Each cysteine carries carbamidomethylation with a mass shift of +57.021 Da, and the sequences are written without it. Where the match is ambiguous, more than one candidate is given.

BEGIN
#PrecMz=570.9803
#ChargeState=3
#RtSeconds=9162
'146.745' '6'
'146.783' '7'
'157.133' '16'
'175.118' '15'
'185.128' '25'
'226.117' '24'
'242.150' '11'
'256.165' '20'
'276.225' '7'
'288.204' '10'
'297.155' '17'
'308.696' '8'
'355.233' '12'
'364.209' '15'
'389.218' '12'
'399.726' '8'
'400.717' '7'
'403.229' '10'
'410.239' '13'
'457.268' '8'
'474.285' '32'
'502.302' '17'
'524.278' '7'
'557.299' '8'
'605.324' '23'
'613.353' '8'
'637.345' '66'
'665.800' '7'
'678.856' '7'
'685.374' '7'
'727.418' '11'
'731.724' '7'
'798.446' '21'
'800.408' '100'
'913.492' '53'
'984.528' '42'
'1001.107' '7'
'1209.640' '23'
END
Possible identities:
  IAAVFPQALYYWLR [very likely]
Formula: C86H123N19O18 | Explained intensity: 82% | Bonds covered: 11 of 13 | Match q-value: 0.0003 | Order taken from the database: I1-A2, P6-Q7
Annotated peaks: 175.12 y1 | 288.20 y2 | 474.29 y3 | 637.35 y4 | 800.41 y5 | 913.49 y6 | 984.53 y7 | 1209.64 y9 | 605.32 y9++ | 678.86 y10++ | 185.13 b2 | 256.17 b3 | 355.23 b4 | 502.30 b5 | 727.42 b7 | 798.45 b8 | 157.13 a2 | 226.12 internal-PQ | 242.15 internal-AAV | 297.16 internal-PQA | 389.22 internal-AAVF | 410.24 internal-PQAL

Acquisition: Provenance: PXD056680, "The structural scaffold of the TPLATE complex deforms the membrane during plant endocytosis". Derived from Arabidopsis thaliana. Proteins were digested with trypsin.